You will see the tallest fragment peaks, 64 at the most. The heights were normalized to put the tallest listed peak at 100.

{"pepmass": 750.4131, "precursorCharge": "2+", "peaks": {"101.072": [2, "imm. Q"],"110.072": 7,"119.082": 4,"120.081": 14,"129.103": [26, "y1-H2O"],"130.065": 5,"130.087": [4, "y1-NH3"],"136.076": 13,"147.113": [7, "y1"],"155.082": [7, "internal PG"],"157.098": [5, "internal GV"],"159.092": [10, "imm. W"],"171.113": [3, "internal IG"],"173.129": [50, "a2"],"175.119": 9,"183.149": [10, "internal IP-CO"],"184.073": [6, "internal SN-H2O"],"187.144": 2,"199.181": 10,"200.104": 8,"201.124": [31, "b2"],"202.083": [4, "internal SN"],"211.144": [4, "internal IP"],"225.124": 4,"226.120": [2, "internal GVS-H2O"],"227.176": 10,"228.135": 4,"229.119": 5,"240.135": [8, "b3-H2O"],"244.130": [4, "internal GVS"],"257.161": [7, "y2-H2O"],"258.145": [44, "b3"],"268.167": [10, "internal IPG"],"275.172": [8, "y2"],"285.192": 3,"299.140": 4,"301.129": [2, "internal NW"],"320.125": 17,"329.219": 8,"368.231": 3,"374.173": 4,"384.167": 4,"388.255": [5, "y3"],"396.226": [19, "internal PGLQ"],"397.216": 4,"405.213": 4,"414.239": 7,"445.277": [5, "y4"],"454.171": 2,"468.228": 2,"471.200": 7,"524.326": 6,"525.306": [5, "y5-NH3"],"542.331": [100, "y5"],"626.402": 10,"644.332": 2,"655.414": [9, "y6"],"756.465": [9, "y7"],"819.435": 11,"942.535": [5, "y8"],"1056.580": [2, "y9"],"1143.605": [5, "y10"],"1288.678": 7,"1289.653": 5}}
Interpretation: SIGVSNWTIPGLQK
Match confidence: high, 99%
Could also be: none
Modified residues: none; Monoisotopic mass: 1498.8144 Da; Mass error: -1.8 ppm; Bonds covered: 12 of 13; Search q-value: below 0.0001; Protein: Gld1 (gcy-1, Q7S3U4); Location: 170-183; Protein's organism: Neurospora crassa; Observed mass: 1498.812 Da; Order not fixed by the main ion series: S1-I2

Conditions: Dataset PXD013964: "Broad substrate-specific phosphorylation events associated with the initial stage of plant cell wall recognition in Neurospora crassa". Sample species: Neurospora crassa. Recorded for this sample: strain: FGSC 2489; genotype: wild type; medium: Vogel's salts, pre-grown on 2% sucrose; treatment: D-xylose; dose: 2 mM; time: 2 minute. The digest was prepared with trypsin. Tandem mass spectra were obtained on Q Exactive.